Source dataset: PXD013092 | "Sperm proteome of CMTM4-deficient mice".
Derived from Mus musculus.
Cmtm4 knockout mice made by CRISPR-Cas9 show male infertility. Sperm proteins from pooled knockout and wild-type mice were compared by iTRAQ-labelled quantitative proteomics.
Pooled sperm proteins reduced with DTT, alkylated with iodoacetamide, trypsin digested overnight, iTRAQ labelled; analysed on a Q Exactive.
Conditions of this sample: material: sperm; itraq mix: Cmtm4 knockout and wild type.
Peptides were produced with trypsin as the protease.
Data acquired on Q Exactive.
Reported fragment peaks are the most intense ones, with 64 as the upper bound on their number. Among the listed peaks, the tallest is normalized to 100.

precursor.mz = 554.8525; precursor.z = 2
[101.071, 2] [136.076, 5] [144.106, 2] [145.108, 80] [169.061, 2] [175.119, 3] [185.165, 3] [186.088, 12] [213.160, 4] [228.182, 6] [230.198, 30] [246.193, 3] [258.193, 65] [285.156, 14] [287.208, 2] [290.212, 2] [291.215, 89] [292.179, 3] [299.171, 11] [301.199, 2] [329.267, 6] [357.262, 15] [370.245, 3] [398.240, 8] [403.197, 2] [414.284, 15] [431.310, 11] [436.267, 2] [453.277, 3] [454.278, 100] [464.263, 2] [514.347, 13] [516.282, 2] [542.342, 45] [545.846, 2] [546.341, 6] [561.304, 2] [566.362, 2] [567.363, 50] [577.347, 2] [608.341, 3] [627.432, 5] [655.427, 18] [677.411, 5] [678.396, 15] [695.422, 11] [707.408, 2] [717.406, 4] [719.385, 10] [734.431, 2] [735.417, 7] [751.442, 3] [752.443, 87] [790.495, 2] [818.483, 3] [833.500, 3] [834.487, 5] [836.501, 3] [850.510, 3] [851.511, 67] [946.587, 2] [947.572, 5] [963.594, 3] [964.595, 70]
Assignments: 291.215 y1 +K[iTRAQ4plex]; 454.278 y2 +Y; 567.363 y3 +L; 695.422 y4 +Q; 752.443 y5 +G; 851.511 y6 +V; 258.193 b1 +[iTRAQ4plex]-L; 357.262 b2 +V; 414.284 b3 +G; 542.342 b4 +Q; 655.427 b5 +L; 818.483 b6 +Y; 436.267 y2-H2O; 677.411 y4-H2O; 678.396 y4-NH3; 735.417 y5-NH3; 834.487 y6-NH3; 230.198 a1; 329.267 a2; 514.347 a4; 627.432 a5; 790.495 a6; 545.846 p-H2O²⁺; 546.341 p-NH3²⁺; 186.088 int. GQ; 285.156 int. VGQ; 299.171 int. GQL; 398.240 int. VGQL; 101.071 immonium Q; 136.076 immonium Y; 145.108 cleaved tag
Putative IDs:
1. [iTRAQ4plex]-LVGQLYK[iTRAQ4plex] 99%
Modifications: an iTRAQ 4-plex tag on the N-terminus and an iTRAQ 4-plex tag on K7; Molecular formula: C47[13C]6H89N11[15N]2O12; Calculated mass: 1107.6896 Da; Share of listed intensity explained: 82%; Backbone bonds with an ion: 6 of 6; Precursor neutral mass: 1107.690 Da; Residues whose order the peaks leave open: none